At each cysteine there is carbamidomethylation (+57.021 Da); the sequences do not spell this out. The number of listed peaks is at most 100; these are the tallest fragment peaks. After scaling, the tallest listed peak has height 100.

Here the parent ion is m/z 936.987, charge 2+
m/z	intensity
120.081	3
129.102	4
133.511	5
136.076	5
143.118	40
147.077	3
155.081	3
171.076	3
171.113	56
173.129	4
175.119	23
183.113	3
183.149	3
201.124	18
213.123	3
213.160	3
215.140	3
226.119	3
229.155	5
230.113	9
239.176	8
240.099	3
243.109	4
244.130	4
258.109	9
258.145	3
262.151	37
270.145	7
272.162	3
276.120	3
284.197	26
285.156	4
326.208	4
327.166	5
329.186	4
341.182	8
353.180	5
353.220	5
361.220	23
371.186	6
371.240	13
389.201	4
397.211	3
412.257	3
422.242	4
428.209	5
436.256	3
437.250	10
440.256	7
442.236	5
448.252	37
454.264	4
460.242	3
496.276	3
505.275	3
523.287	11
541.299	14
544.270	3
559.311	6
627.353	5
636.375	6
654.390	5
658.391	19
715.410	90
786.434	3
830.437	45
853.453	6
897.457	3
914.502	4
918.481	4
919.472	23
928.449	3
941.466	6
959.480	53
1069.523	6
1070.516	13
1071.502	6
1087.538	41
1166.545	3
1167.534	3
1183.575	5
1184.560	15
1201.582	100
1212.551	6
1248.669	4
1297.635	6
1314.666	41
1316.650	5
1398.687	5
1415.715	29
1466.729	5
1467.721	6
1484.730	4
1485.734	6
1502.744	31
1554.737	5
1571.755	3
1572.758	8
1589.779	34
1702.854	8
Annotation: y1 +R (175.12), y2 +S (262.15), y3 +V (361.22), y4 +S (448.25), y6 +PL (658.39), y7 +G (715.41), y8 +D (830.44), y9 +E (959.48), y10 +Q (1087.54), y10(2+) (544.27), y11 +N (1201.58), y12 +L (1314.67), y13 +T (1415.72), y14 +S (1502.74), y15 +S (1589.78), y16 +L (1702.85), b2 +AV (171.11), b3 +L (284.20), b6 +SST (559.31), b8 +LN (786.43), b9 +Q (914.50), y9-H2O (941.47), y10-H2O (1069.52), y10-NH3 (1070.52), y11-H2O (1183.58), y11-NH3 (1184.56), y12-NH3 (1297.64), y13-NH3 (1398.69), y14-H2O (1484.73), y15-H2O (1571.76), y15-NH3 (1572.76), b4-H2O (353.22), b6-H2O (541.30), a2 (143.12), int. GP (155.08), int. LS-CO (173.13), int. LS-H2O (183.11), int. LS (201.12), int. VL (213.16), int. TL (215.14), int. QE-CO (230.11), int. QE-H2O (240.10), int. NQ (243.11), int. QE (258.11), int. SST (276.12), int. LSST (389.20), y14-H2O M+1 (1485.73)
First choice: AVLSSTLNQEDGPLSVSR (confident)
Modifications: none
Explained intensity: 77%
Bond coverage: 15 of 17
Source protein: Calcium-transporting ATPase (PMR1, A0ABP0BEU4)
Residues: 535-552
Stretches of unproven order: A1-V2, P13-L14

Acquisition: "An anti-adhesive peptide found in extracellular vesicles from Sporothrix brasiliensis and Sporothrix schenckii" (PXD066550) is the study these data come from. The sample material stems from Sporothrix sp. EVs lyophilized, bead-lysed in 8 M urea, reduced (DTT), alkylated (iodoacetamide), trypsin-digested, stage-tip desalted; nanoLC C18 90-min gradient on Orbitrap Exploris 480, DDA with HCD. Digestion of the proteins employed trypsin. Run on Orbitrap Exploris 480, fragmented with HCD.